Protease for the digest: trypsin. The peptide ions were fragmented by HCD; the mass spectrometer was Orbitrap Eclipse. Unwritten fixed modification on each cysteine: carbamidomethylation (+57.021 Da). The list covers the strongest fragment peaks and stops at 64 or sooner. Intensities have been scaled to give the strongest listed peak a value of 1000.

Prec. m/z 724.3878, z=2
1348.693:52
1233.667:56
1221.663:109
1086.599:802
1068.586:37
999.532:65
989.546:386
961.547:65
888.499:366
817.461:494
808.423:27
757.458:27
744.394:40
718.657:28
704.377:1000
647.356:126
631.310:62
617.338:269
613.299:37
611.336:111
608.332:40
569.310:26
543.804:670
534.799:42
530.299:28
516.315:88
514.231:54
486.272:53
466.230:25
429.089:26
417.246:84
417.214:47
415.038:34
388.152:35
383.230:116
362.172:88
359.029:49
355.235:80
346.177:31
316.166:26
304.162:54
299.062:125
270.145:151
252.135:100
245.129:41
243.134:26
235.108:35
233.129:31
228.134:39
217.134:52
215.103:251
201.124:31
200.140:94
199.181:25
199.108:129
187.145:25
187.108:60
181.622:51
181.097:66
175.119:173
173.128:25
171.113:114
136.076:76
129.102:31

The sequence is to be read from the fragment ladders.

For precursor m/z 724.3878 and charge 2+: neutral mass 1446.761 Da.

Series: y; read from: C-terminus; start: water plus a proton (19.018):
y1 175.119: +156.101 = R
y2 304.162: +129.043 = E
y3 417.246: +113.084 = L/I
y4 516.315: +99.069 = V
y5 647.356: +131.041 = M
y6 704.377: +57.021 = G
y7 817.461: +113.084 = L/I
y8 888.499: +71.038 = A
y9 989.546: +101.047 = T
y10 1086.599: +97.053 = P
y11 1233.667: +147.068 = F
y12 1348.693: +115.026 = D
The whole peptide (MH+) lies 99.08 above the last y ion, matching V

Series: b; read from: N-terminus; start: a proton (1.007):
b2 215.103: +214.096 = a gap consistent with D + V
b3 362.172: +147.069 = F
b? 631.310: +269.138 = a gap, left open
b? 744.394: +113.084 = L/I

The spectrum is assigned to VDFPTAIGMVLER, calculated mass 1446.754 Da. The mass differences alone cannot distinguish L from I.

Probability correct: 99%
Peak identities:
y_1 175.119
y_2 304.162
y_3 417.246
y_4 516.315
y_5 647.356
y_6 704.377
y_7 817.461
y_8 888.499
y_9 989.546
y_10 1086.599
y_10(2+) 543.804
y_11 1233.667
y_11(2+) 617.338
y_12 1348.693
b_2 215.103
b_3 362.172
b_6 631.310
b_7 744.394
y_9-H2O(2+) 486.272
y_10-H2O 1068.586
y_10-H2O(2+) 534.799
y_11-H2O(2+) 608.332
b_6-H2O 613.299
a_2 187.108
internal IG 171.113
internal PT-H2O 181.097
internal PT 199.108
internal FP-CO 217.134
internal LE 243.134
internal FP 245.129
internal PTA-H2O 252.135
internal PTA 270.145
internal FPT 346.177
internal PTAI 383.230
internal FPTA 417.214